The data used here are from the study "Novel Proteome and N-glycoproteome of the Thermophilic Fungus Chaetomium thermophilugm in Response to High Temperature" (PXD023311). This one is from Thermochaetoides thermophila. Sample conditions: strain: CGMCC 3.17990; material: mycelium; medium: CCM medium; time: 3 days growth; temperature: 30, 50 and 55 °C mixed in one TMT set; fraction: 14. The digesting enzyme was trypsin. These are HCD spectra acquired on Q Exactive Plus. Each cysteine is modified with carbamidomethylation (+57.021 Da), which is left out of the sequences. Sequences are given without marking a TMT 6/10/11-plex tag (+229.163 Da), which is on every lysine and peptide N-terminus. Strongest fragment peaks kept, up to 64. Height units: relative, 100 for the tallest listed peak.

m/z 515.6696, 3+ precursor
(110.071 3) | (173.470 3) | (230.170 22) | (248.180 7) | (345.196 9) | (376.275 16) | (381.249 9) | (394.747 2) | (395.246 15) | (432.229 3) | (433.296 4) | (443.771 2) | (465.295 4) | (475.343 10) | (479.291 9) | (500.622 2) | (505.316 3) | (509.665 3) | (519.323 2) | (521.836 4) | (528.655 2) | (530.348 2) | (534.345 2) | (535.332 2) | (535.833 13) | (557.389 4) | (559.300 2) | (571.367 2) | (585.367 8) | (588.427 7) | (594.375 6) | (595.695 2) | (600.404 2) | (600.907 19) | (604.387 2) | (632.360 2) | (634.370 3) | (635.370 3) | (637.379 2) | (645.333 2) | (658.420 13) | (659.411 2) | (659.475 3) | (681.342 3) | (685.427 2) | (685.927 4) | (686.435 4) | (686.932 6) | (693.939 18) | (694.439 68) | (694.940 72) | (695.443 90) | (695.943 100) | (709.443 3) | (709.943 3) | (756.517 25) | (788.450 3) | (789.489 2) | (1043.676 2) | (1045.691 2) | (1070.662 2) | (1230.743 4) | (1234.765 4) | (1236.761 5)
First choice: DSKPALVK
Confidence: 99%
Mods: only the fixed ones; Chemical formula: C62[13C]12H128N13[15N]3O18; Precursor mass error: -2.4 ppm; Explained intensity: 27%; Backbone bonds with an ion: 7 of 7; Organism: Chaetomium thermophilum
Peak labels: [(756.52, "y5"), (230.17, "whole tag"), (600.91, "y7 2+"), (376.28, "y1"), (395.25, "b3 2+"), (535.83, "b6 2+"), (475.34, "y2"), (479.29, "b5 2+"), (345.20, "b1"), (381.25, "int PALV"), (585.37, "b7 2+"), (588.43, "y3"), (557.39, "y6 2+"), (509.67, "precursor-H2O 3+"), (432.23, "b2"), (789.49, "b3"), (443.77, "b4 2+"), (1070.66, "b6")]